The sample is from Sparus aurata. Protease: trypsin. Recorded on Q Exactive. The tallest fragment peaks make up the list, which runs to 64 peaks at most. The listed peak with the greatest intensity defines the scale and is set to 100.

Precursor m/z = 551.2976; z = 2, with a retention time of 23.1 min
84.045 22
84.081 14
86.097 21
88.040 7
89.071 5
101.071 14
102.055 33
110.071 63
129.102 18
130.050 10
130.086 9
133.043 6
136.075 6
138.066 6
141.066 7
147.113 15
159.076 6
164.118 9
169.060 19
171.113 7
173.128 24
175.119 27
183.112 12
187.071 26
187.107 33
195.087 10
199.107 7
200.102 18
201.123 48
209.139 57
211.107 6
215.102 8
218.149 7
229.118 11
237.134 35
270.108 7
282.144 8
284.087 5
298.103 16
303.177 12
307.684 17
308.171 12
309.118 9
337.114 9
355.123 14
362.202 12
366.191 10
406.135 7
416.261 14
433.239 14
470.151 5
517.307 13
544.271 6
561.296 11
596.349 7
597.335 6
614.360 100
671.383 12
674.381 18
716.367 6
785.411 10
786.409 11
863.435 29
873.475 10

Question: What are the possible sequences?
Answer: EVAQLQASGAK (firm)

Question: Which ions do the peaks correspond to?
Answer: 84.045: imm. E-H2O | 84.081: imm. K-NH3 | 86.097: imm. L/I | 101.071: imm. Q | 102.055: a1 | 129.102: y1-H2O | 130.086: y1-NH3 | 147.113: y1 | 201.123: a2 | 211.107: b2-H2O | 218.149: y2 | 229.118: b2 | 282.144: b3-H2O | 362.202: y4 | 433.239: y5 | 544.271: y6-NH3 | 561.296: y6 | 674.381: y7 | 785.411: y8-NH3 | 873.475: y9
Probably co-isolated: EGEGDPTLQR/2 at m/z 551.26, with 175.119: y1 | 187.071: b2 | 303.177: y2 | 416.261: y3 | 517.307: y4 | 614.360: y5 | 786.409: y7